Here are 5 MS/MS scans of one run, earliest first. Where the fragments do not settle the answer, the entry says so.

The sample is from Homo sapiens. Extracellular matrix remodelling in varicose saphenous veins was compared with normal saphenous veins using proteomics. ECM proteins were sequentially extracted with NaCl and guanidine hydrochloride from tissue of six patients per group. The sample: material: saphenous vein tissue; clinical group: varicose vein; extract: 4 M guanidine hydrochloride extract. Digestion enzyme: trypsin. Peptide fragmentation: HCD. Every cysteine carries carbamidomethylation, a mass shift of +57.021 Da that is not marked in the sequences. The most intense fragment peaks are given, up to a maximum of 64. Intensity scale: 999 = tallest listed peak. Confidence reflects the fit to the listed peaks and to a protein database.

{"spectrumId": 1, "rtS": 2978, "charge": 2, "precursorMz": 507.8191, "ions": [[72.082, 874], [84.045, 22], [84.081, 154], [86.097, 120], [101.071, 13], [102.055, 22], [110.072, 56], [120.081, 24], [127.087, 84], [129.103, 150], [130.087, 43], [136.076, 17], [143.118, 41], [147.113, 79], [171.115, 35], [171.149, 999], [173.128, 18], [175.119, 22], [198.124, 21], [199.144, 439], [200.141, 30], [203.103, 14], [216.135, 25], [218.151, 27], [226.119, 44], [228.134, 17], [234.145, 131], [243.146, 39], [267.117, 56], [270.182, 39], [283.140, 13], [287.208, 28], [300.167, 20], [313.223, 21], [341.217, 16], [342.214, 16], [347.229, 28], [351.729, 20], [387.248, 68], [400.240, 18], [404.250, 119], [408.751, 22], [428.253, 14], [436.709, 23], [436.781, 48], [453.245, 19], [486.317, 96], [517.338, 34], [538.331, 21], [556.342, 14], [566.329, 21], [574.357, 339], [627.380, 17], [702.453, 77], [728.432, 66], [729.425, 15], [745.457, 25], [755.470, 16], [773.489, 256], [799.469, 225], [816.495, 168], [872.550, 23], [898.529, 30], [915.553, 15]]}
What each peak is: 147.113 y1+ +K | 234.145 y2+ +S | 347.229 y3+ +L | 404.250 y4+ +G | 517.338 y5+ +L | 574.357 y6+ +G | 702.453 y7+ +K | 351.729 y7++ | 773.489 y8+ +A | 387.248 y8++ | 872.550 y9+ +V | 436.781 y9++ | 129.103 y1-H2O+ | 130.087 y1-NH3+ | 216.135 y2-H2O+ | 556.342 y6-H2O+ | 143.118 int(VA-CO) | 171.115 int(VA) | 200.141 int(AK) | 228.134 int(GLG) | 341.217 int(GLGL) | 72.082 imm(V) | 84.081 imm(K-NH3) | 86.097 imm(L/I)
Peptide candidates: {"(carb)-VVAKGLGLSK": "98%"}
Neutral mass: 1013.624 Da

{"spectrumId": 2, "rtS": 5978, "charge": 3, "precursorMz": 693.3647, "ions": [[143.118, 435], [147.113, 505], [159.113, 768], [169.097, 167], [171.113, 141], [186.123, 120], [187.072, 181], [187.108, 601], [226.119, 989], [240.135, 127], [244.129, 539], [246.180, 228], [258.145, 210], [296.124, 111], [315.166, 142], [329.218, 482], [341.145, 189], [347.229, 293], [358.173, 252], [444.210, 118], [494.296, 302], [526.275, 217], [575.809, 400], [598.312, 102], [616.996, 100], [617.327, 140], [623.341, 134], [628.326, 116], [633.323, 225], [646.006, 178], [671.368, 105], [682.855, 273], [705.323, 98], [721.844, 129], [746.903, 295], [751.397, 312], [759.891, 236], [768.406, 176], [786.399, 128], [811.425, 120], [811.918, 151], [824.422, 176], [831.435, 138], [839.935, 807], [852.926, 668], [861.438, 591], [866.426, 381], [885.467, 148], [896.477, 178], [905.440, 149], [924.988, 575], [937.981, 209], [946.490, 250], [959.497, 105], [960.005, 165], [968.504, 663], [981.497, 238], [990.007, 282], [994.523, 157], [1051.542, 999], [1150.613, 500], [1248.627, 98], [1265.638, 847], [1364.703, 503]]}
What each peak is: 147.113 y1+ +K | 246.180 y2+ +V | 347.229 y3+ +T | 494.296 y4+ +F | 623.341 y5+ +E | 751.397 y6+ +Q | 866.426 y7+ +D | 994.523 y8+ +K | 1051.542 y9+ +G | 526.275 y9++ | 1150.613 y10+ +V | 575.809 y10++ | 1265.638 y11+ +D | 633.323 y11++ | 1364.703 y12+ +V | 682.855 y12++ | 746.903 y13++ +K | 811.425 y14++ +E | 839.935 y15++ +G | 896.477 y16++ +L | 924.988 y17++ +G | 616.996 y17+++ | 968.504 y18++ +S | 646.006 y18+++ | 329.218 y3-H2O+ | 959.497 y18-H2O++ | 143.118 int(GL-CO) | 171.113 int(GL) | 186.123 int(GK) | 187.072 int(GE) | 240.135 int(EK-H2O) | 244.129 int(KD) | 258.145 int(EK) | 315.166 int(GEK) | 617.327 y17+++ isotope | 960.005 y18-H2O++ isotope
Peptide candidates: {"(carb)-VSGLGEKVDVGKDQEFTVK": "50%", "VSGLGEK(carb)VDVGKDQEFTVK": "45%"}
The peaks do not settle the modification site.
Neutral mass: 2077.072 Da

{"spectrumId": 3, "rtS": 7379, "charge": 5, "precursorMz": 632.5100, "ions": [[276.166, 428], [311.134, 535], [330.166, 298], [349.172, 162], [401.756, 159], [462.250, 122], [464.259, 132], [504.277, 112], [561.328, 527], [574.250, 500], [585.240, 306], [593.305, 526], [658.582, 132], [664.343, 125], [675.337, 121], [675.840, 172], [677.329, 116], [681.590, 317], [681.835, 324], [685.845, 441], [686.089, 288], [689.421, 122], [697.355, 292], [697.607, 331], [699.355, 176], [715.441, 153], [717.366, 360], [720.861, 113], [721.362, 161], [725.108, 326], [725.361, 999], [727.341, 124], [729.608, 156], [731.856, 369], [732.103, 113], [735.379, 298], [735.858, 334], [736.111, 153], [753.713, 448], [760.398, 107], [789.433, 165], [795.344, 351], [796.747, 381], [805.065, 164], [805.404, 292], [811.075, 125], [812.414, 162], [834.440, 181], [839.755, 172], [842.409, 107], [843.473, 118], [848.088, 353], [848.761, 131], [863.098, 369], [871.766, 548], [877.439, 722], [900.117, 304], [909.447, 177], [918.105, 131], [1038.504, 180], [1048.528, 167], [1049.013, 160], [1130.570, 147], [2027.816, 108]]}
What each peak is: 349.172 y3+ +SDK | 462.250 y4+ +L | 561.328 y5+ +V | 689.421 y6+ +K | 401.756 y7++ +I | 812.414 y13++ | 1048.528 y17++ | 699.355 y17+++ | 753.713 y18+++ +Y | 863.098 y21+++ +AEK
Peptide candidates: {"(carb)-SLEAQAEKYSQKEDRYEEEIKVLSDK": "85%"}
Neutral mass: 3157.514 Da

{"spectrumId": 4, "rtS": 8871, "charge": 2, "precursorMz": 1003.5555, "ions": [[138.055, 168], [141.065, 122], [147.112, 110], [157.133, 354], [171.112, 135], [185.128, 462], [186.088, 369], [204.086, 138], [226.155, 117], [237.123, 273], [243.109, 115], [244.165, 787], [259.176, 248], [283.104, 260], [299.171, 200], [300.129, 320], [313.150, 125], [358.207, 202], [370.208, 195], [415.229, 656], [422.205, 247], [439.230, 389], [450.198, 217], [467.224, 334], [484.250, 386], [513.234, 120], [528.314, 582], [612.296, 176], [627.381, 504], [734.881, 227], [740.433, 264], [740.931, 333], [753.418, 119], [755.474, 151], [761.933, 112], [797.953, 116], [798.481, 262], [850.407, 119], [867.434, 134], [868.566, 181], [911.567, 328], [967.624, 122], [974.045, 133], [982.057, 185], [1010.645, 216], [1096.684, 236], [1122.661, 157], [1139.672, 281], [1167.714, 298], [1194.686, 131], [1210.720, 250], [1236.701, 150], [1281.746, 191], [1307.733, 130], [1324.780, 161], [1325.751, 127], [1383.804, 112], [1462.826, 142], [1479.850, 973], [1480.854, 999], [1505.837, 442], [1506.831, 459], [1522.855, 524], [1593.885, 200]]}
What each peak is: 147.112 y1+ +K | 244.165 y2+ +P | 358.207 y3+ +N | 415.229 y4+ +G | 528.314 y5+ +L | 627.381 y6+ +V | 798.481 y7+ +K(carb) | 911.567 y8+ +L | 1010.645 y9+ +V | 1139.672 y10+ +E | 1210.720 y11+ +A | 1522.855 y14+ +PTN | 761.933 y14++ | 185.128 b2+ +AL | 370.208 b4+ +GQ | 484.250 b5+ +N | 867.434 b9+ | 226.155 y2-H2O+ | 1122.661 y10-NH3+ | 1307.733 y12-NH3+ | 1505.837 y14-NH3+ | 753.418 y14-NH3++ | 467.224 b5-NH3+ | 850.407 b9-NH3+ | 157.133 a2+ | 171.112 int(LG) | 186.088 int(GQ) | 243.109 int(QN) | 299.171 int(LGQ) | 300.129 int(GQN) | 313.150 int(NPT) | 513.234 int(PTNAE) | 612.296 int(PTNAEV) | 1506.831 y14-NH3+ isotope
Peptide candidates: {"ALGQNPTNAEVLK(carb)VLGNPK": "99%"}
Neutral mass: 2005.096 Da

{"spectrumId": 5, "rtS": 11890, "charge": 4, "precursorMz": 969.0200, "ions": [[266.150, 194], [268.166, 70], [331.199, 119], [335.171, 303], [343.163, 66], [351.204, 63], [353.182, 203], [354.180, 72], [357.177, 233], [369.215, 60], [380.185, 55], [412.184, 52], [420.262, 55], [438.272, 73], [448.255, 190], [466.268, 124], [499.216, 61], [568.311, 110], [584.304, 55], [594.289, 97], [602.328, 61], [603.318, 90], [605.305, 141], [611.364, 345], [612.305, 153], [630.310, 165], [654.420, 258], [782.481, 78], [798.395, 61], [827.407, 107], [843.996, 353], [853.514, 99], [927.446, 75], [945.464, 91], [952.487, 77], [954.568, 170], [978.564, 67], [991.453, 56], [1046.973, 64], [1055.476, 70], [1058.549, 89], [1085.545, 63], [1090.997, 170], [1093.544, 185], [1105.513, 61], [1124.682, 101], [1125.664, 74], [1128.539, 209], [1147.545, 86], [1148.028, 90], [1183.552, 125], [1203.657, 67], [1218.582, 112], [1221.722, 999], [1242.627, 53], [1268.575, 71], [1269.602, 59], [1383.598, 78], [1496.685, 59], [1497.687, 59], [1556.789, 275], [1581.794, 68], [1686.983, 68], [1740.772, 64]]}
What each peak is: 331.199 y3+ +SPK | 654.420 y6+ +PLL | 782.481 y7+ +Q | 853.514 y8+ +A | 954.568 y9+ +T | 1124.682 y11+ +GL | 1221.722 y12+ +P | 611.364 y12++ | 1686.983 y17+ | 843.996 y17++ | 343.163 b4+ | 630.310 b7+ +SSL | 798.395 b9+ +PA | 945.464 b10+ +F | 1058.549 b11+ +L | 1581.794 b16+ | 1093.544 b22++ | 412.184 b5-H2O+ | 499.216 b6-H2O+ | 612.305 b7-H2O+ | 927.446 b10-H2O+ | 266.150 int(PPA) | 268.166 int(LPG) | 353.182 int(PPAS) | 354.180 int(PQQ) | 369.215 int(SLPA) | 466.268 int(PPASL) | 568.311 int(PGLTAQ) | 605.305 int(PPGPQQ)
Peptide candidates: {"SPASSSLPAFLPTTHSPPGPQQPPASLPGLTAQPLLSPK at M+1": "90%"}
Neutral mass: 3872.051 Da (M+1 peak)